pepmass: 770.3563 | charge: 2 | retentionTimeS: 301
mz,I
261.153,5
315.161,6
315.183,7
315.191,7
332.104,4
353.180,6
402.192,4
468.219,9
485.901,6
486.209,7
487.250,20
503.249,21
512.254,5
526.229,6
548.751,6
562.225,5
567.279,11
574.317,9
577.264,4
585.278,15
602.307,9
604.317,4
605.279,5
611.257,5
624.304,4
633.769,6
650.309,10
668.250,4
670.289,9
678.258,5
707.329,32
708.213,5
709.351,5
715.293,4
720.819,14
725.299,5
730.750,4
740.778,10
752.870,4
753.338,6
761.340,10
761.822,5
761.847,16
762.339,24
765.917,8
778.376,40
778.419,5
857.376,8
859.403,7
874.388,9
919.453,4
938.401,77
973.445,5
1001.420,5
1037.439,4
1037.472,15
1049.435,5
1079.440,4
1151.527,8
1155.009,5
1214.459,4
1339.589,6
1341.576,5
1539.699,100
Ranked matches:
  VTSTNVC(+57.02)AGYPE(+57.02)GK, probability 0.50
  VTSTNVC(+57.02)AGYPEGK(+57.02), probability 0.15
  something else, probability 0.35
Positional isomers that this scan does not fully resolve.
Precursor neutral mass: 1538.698 Da
Annotated peaks, assuming the first:
y4	487.250
y5	650.309
y6	707.329
y7	778.376
y8	938.401
y9	1037.472
y10	1151.527
y12	1339.589
y12(2+)	670.289
y13(2+)	720.819
b5	503.249
b6	602.307
b7	762.339
b6-NH3	585.278
a6	574.317
precursor-H2O(2+)	761.340
precursor-NH3(2+)	761.847
precursor	1539.699

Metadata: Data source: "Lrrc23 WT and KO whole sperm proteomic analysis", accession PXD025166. Species of origin: Mus musculus. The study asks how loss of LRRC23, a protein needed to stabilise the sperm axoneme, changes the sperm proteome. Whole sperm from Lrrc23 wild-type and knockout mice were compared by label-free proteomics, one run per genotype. Experimental condition: material: sperm; genotype: Lrrc23 knockout; extract: urea lysate, trypsin digest. Proteins were subjected to digestion with trypsin. The instrument in this experiment was timsTOF Pro.